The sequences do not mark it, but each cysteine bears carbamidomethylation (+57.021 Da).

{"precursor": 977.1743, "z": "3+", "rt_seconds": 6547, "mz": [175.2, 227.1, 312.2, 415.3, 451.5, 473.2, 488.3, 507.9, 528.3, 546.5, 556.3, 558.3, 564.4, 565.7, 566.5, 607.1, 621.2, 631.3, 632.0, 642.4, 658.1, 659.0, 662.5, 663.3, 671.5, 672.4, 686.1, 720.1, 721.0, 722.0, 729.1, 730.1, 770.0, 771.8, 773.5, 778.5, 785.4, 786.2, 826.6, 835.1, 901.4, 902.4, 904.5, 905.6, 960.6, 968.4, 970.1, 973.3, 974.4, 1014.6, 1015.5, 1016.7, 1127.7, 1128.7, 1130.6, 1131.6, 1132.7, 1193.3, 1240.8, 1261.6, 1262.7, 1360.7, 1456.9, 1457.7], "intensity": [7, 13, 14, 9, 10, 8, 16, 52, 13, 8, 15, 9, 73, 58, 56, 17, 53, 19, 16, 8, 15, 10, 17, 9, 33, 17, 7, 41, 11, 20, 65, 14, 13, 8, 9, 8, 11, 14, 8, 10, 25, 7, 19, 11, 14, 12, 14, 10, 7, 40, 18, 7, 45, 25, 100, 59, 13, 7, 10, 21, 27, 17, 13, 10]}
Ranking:
  LREEPFELLLTDIVMPEMDGIELAR (firm, 99%)
Modifications: none
Chemical formula: C130H213N31O41S2
Calculated mass: 2928.4977 Da
Precursor error: +1.2 ppm
Matched intensity: 62%
Bond coverage: 14 of 24
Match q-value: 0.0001
Protein's organism: Methylorubrum extorquens
Precursor neutral mass: 2928.501 Da
Order taken from the database: L1-E4, P5-E7, P16-E17, D19-I21, E22-A24
Interpreted peaks: 1130.6 (y10); 564.4 (b9^2); 729.1 (b12^2); 1131.6 (y10 iso1); 565.7 (y10^2); 621.2 (b10^2); 507.9 (b8^2); 1127.7 (b9); 720.1 (b12-H2O^2); 1014.6 (b8); 671.5 (b11^2); 1128.7 (b9 iso1); 1261.6 (y11); 631.3 (y11^2); 904.5 (y8); 1360.7 (y12); 488.3 (y4); 528.3 (b4); 1456.9 (b12); 905.6 (y8 iso1); 785.4 (b13^2); 451.5 (b7^2); 835.1 (b14^2); 1457.7 (b12 iso1); 1240.8 (b10); 773.5 (y7); 175.2 (y1)

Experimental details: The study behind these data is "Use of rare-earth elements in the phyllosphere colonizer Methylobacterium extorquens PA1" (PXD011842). Taxon: Methylorubrum extorquens PA1. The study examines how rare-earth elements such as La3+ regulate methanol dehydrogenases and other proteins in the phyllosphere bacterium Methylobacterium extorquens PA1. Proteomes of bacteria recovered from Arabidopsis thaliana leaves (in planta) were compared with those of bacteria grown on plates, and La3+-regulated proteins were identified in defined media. Sample conditions: strain: PA1; material: bacterial cells. enzyme=trypsin. How were the spectra acquired? On Orbitrap Fusion, using HCD. Fragments were measured at unit resolution, so match them within 0.5 m/z.